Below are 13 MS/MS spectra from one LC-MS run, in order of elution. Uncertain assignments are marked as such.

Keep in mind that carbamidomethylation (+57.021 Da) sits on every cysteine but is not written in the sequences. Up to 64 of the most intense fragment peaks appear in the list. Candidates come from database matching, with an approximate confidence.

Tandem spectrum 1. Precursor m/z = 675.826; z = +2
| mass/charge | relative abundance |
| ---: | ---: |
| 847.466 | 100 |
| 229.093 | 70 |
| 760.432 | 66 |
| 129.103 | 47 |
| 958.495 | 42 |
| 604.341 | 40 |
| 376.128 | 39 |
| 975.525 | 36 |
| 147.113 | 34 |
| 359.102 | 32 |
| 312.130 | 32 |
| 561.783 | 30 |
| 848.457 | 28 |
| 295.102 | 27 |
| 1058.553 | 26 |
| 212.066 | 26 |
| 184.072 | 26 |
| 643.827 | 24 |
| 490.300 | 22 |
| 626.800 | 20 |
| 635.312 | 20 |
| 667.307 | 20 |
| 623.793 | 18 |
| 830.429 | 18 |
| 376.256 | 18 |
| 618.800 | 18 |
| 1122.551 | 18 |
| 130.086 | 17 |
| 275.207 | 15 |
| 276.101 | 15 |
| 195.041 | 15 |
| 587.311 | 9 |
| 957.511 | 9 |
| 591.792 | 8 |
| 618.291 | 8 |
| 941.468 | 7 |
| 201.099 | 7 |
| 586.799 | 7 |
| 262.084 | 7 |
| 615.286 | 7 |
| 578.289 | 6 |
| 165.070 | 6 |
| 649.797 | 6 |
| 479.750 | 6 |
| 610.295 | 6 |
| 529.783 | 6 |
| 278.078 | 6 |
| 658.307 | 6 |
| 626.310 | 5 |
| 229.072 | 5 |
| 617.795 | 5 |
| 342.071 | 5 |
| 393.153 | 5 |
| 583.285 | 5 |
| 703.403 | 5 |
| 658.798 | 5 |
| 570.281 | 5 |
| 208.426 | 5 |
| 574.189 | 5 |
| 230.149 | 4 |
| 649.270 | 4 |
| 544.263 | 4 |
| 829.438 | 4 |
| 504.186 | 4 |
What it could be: {"NNM[+15.9949]QSGVNNTKK": 0.99}
Explained intensity: 76%
Measured neutral mass: 1349.637 Da
Labelled peaks: y8 847.466; b2 229.093; y7 760.432; y1-H2O 129.103; y9-NH3 958.495; y5 604.341; b3 376.128; y9 975.525; y1 147.113; b3-NH3 359.102; b3-CH4SO 312.130; y10 2+ 561.783; y10-CH4SO 1058.553; b2-NH3 212.066; parent-CH4SO 2+ 643.827; y4 490.300; parent-NH3 2+ 667.307; y8-NH3 830.429; y3 376.256; y11 2+ 618.800; y10 1122.551; y1-NH3 130.086; y2 275.207; internal M[+15.9949]Q 276.101; y5-NH3 587.311; y9-H2O 957.511; a2 201.099; internal NM[+15.9949] 262.084; y9-NH3 2+ 479.750; y11-NH3 2+ 610.295; y10-CH4SO 2+ 529.783; y6 703.403; b5-NH3 574.189; internal TK 230.149; b4 504.186

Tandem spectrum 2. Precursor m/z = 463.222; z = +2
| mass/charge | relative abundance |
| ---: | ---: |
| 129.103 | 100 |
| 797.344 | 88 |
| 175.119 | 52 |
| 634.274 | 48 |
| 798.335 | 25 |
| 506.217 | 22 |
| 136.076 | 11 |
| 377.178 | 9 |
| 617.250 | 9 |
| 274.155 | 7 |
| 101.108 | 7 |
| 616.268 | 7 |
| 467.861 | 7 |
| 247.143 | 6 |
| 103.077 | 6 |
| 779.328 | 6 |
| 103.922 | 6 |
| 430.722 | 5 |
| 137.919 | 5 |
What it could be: {"KYQESDR": 0.99}
Explained intensity: 62%
Measured neutral mass: 924.429 Da
Labelled peaks: y6 797.344; y1 175.119; y5 634.274; y4 506.217; Imm-Y 136.076; y3 377.178; y5-NH3 617.250; b2-H2O 274.155; a1 101.108; y5-H2O 616.268; y6-H2O 779.328

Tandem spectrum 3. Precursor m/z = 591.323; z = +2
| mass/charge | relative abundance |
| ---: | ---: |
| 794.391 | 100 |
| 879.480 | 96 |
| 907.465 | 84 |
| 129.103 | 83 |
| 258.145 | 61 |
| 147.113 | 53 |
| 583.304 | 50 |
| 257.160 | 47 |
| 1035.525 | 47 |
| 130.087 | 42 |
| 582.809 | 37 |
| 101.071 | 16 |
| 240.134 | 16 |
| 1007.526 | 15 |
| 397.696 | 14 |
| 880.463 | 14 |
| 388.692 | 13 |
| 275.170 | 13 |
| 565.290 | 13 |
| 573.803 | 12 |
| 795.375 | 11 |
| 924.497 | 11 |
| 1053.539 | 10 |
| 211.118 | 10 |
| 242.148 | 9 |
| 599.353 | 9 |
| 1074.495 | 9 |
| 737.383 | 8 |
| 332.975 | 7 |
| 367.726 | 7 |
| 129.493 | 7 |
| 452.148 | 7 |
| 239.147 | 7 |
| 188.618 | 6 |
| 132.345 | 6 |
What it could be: {"ARGPGGSPGGLQK": 0.90}
Explained intensity: 86%
Measured neutral mass: 1180.631 Da
Labelled peaks: b10 794.391; y10-H2O 879.480; b11 907.465; y1-H2O 129.103; y2-NH3 258.145; y1 147.113; b7 583.304; y2-H2O 257.160; b12 1035.525; y1-NH3 130.087; parent-NH3 2+ 582.809; Imm-Q 101.071; b10 2+ 397.696; y10-NH3 880.463; b10-H2O 2+ 388.692; y2 275.170; b7-H2O 565.290; b2-NH3 211.118; internal LQ 242.148; y6 599.353; b9 737.383

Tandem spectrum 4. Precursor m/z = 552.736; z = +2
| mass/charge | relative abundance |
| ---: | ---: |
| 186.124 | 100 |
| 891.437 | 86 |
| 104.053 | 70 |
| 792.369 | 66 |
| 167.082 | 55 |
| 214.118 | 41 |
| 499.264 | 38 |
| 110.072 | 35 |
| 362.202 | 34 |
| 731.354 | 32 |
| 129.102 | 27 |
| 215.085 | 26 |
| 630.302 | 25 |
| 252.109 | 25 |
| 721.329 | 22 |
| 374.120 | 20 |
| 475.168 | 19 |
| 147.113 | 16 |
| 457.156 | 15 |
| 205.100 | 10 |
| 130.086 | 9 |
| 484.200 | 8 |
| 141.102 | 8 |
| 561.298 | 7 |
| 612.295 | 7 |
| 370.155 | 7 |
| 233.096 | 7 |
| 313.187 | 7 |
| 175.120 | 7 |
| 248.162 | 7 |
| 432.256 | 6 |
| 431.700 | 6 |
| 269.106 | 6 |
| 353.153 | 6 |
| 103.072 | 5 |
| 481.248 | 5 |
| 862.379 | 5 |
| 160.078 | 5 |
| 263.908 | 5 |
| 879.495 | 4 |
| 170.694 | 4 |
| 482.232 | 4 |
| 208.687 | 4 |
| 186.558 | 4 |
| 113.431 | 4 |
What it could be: {"[-17.0265]-QMMTMHNTK": 0.99}
Explained intensity: 51%
Measured neutral mass: 1103.457 Da
Labelled peaks: Imm-M 104.053; y4 499.264; Imm-H 110.072; y3 362.202; y6 731.354; y1-H2O 129.102; a2 215.085; y5 630.302; internal HN 252.109; b3 374.120; b4 475.168; y1 147.113; b4-H2O 457.156; internal MT-CO 205.100; y1-NH3 130.086; internal TMHN 484.200; y5-H2O 612.295; internal TMH 370.155; internal MT 233.096; y2 248.162; y7 2+ 431.700; internal MH 269.106; y4-H2O 481.248; y7 862.379; y4-NH3 482.232

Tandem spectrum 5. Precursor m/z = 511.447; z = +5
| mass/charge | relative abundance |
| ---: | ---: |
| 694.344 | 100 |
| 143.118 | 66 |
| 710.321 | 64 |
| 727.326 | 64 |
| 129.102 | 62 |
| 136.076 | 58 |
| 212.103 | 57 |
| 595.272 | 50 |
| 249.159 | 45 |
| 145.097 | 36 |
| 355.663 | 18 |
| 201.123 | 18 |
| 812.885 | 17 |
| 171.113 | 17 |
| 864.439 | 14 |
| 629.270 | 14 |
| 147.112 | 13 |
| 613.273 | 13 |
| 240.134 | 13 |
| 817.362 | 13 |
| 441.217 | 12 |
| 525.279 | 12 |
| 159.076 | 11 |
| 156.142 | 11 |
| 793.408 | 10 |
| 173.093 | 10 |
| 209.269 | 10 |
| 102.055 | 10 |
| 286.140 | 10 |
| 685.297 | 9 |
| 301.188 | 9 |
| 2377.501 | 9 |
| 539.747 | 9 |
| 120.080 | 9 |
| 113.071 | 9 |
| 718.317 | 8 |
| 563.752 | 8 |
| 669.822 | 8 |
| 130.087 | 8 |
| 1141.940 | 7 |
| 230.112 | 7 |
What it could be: {"TAKEGESNLGLDLEEKEPGDHER": 0.90}
Explained intensity: 30%
Measured neutral mass: 2552.199 Da
Labelled peaks: y6 710.321; y12 2+ 727.326; a2 145.097; y6 2+ 355.663; y5 613.273; b8 817.362; y3 441.217; b2 173.093; Imm-E 102.055; internal GLD 286.140; b3 301.188; y9-H2O 2+ 539.747; y12-H2O 2+ 718.317; y11 2+ 669.822

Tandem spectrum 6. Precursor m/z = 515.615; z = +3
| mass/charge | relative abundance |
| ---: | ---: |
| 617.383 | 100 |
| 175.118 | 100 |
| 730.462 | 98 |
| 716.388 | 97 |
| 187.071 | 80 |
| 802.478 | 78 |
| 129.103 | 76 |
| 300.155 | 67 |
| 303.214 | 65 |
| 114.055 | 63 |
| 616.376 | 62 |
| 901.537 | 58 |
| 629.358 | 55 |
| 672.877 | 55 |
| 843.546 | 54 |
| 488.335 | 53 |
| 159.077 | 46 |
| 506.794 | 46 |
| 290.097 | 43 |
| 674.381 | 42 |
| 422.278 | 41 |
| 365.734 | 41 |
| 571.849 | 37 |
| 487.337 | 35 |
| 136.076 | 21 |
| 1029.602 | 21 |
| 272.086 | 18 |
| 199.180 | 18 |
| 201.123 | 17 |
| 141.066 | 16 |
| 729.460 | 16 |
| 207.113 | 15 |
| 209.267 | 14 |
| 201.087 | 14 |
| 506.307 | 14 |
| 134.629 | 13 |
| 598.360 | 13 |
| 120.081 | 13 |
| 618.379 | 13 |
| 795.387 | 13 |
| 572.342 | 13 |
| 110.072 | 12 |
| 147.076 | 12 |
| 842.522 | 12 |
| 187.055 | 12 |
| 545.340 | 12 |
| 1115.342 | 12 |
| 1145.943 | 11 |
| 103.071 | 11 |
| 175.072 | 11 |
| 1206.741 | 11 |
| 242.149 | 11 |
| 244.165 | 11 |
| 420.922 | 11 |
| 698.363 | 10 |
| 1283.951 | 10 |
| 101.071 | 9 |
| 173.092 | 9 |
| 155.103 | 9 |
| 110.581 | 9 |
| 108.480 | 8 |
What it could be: {"[+42.0106]-ASSDIQVKELEKR": 0.99}
Explained intensity: 42%
Measured neutral mass: 1543.823 Da
Labelled peaks: y1 175.118; y12 2+ 716.388; y6 802.478; y2 303.214; b1 114.055; y7 901.537; y10 2+ 629.358; y11 2+ 672.877; y8-NH3 2+ 506.794; internal SSD 290.097; y5 674.381; y9 2+ 571.849; y8 1029.602; internal SSD-H2O 272.086; b2 201.087; y4 545.340; Imm-Q 101.071; a2 173.092

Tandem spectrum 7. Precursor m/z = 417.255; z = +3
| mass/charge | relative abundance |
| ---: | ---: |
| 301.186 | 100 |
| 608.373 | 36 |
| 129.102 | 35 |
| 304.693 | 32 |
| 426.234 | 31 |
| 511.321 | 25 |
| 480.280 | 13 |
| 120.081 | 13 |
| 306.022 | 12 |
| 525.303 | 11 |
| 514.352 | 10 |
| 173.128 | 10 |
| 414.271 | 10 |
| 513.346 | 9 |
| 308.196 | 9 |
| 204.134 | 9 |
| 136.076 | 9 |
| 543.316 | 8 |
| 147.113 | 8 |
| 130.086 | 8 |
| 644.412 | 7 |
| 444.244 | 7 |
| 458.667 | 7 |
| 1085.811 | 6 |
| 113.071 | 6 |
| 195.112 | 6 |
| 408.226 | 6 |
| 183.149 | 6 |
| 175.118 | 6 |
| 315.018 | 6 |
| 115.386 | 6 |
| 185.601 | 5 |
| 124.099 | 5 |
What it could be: {"ESKVVVPPLPGK": 0.75, "DSKIVVPPLPGK": 0.20}
More than one peptide fits the precursor and some of the fragments.
Measured neutral mass: 1248.743 Da
Labelled peaks, taking the likeliest candidate: y3 301.186; y6 608.373; y1-H2O 129.102; y6 2+ 304.693; b4-H2O 426.234; y5 511.321; b5-H2O 525.303; y4 414.271; internal PPL 308.196; y2 204.134; b5 543.316; y1 147.113; y1-NH3 130.086; b4 444.244; internal PP 195.112

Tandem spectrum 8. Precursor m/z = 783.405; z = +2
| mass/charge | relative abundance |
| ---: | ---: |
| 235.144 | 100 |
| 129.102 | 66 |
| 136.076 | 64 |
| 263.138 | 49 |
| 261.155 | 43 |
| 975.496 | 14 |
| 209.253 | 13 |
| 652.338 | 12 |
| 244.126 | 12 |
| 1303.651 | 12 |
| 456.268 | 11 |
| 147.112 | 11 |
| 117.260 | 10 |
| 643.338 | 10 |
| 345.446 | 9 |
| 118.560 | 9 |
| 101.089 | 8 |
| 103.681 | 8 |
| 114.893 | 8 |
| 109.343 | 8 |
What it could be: {"YVEAKDCLNVLNK": 0.90}
Explained intensity: 82%
Measured neutral mass: 1564.795 Da
Labelled peaks: a2 235.144; y1-H2O 129.102; Imm-Y 136.076; b2 263.138; y2 261.155; y8 975.496; y11 2+ 652.338; y2-NH3 244.126; y11 1303.651; y1 147.112; y11-H2O 2+ 643.338

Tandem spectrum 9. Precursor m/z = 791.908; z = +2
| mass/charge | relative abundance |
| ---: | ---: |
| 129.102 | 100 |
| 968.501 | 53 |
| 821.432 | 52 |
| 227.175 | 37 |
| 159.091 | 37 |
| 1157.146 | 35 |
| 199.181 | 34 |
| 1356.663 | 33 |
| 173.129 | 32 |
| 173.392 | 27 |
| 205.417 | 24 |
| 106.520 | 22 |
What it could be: {"LLDSWFTSTQEKK": 0.90}
Explained intensity: 71%
Measured neutral mass: 1581.801 Da
Labelled peaks: y1-H2O 129.102; y8 968.501; y7 821.432; b2 227.175; Imm-W 159.091; a2 199.181; y11 1356.663

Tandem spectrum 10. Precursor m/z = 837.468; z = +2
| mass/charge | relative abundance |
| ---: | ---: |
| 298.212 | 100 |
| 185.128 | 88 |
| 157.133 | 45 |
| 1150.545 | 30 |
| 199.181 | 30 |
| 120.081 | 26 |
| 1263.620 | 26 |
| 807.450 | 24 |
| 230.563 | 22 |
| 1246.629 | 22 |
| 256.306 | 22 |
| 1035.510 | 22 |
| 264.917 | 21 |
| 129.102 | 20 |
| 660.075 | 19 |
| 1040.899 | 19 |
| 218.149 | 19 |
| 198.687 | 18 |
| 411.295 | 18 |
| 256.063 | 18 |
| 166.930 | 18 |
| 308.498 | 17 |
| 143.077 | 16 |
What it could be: {"AILILDNDGDRLFAK": 0.90}
Explained intensity: 60%
Measured neutral mass: 1672.921 Da
Labelled peaks: b3 298.212; b2 185.128; a2 157.133; y10 1150.545; Imm-F 120.081; y11 1263.620; y9 1035.510; y1-H2O 129.102; y2 218.149; b4 411.295

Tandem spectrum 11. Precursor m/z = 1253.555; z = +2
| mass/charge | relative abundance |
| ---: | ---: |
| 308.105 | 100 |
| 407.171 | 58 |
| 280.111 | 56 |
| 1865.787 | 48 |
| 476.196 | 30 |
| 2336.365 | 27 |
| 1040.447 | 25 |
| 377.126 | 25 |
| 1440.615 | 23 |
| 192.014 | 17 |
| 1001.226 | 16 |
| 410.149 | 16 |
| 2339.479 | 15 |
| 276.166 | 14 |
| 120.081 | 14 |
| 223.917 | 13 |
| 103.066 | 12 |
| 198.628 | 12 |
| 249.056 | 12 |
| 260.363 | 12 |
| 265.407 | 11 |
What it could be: {"CFVSFPLNTGDLDCETCTITR": 0.90}
Explained intensity: 57%
Measured neutral mass: 2505.095 Da
Labelled peaks: b2 308.105; b3 407.171; a2 280.111; b4-H2O 476.196; y8 1040.447; y12 1440.615; y2 276.166; Imm-F 120.081

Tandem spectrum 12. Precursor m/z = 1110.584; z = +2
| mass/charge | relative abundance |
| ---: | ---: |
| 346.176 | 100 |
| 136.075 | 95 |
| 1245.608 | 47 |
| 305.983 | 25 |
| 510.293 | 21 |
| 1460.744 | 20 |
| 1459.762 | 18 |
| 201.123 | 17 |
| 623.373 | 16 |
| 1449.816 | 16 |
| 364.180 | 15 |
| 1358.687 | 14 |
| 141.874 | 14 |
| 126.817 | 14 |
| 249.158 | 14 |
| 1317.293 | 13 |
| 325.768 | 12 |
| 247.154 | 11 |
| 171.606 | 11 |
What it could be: {"VTYINGLTLGWDTYLSYLK": 0.90}
Explained intensity: 69%
Measured neutral mass: 2219.153 Da
Labelled peaks: b3-H2O 346.176; Imm-Y 136.075; y10 1245.608; y4 510.293; y12 1459.762; b2 201.123; y5 623.373; b3 364.180; y11 1358.687

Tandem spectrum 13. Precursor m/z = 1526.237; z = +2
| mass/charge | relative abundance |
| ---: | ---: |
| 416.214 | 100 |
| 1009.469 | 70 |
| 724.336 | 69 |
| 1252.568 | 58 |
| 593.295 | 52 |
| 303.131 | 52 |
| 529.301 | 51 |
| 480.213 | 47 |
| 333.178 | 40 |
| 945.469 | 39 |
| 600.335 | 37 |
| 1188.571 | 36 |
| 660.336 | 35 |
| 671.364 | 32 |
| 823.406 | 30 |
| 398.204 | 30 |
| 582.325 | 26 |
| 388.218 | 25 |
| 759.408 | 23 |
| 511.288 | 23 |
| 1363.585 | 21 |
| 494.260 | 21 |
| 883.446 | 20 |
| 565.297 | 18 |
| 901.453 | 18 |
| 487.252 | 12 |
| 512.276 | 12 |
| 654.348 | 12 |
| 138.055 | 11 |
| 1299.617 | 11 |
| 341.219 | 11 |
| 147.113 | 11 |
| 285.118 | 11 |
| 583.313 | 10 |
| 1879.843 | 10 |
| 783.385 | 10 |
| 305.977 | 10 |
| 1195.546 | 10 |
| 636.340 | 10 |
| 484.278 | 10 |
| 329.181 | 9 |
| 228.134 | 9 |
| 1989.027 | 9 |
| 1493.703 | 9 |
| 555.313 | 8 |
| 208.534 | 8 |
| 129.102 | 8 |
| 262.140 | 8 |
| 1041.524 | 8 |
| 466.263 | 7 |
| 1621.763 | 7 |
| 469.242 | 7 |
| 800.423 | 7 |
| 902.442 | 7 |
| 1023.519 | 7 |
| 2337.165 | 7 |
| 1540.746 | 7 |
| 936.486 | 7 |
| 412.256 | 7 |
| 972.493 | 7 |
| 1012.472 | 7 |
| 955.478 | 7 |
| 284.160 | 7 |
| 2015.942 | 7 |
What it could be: {"STNLLAAETASLEEQLQGWGEVMLM[+15.9949]ADK": 0.99}
Explained intensity: 85%
Measured neutral mass: 3050.459 Da
Labelled peaks: b4 416.214; y9 1009.469; y6 724.336; y11 1252.568; y5 593.295; b3 303.131; b5 529.301; y4 480.213; y3 333.178; y9-CH4SO 945.469; b6 600.335; y11-CH4SO 1188.571; y6-CH4SO 660.336; b7 671.364; y7 823.406; b4-H2O 398.204; b6-H2O 582.325; a4 388.218; y7-CH4SO 759.408; b5-H2O 511.288; y12-NH3 1363.585; b9-H2O 883.446; b9 901.453; b5-NH3 512.276; b7-NH3 654.348; internal NLL 341.219; y1 147.113; b3-H2O 285.118; b6-NH3 583.313; y16 1879.843; b8-NH3 783.385; y10 1195.546; internal TNL 329.181; internal NL 228.134; y13 1493.703; y1-H2O 129.102; y2 262.140; b11-H2O 1041.524; y14 1621.763; b8 800.423; b15-H2O 1540.746; internal NLLA 412.256; b10 972.493; b10-NH3 955.478

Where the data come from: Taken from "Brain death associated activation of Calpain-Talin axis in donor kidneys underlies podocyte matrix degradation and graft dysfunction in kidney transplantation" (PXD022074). The sample material stems from Homo sapiens. Digestion enzyme: trypsin. Acquisition was done on Q Exactive HF.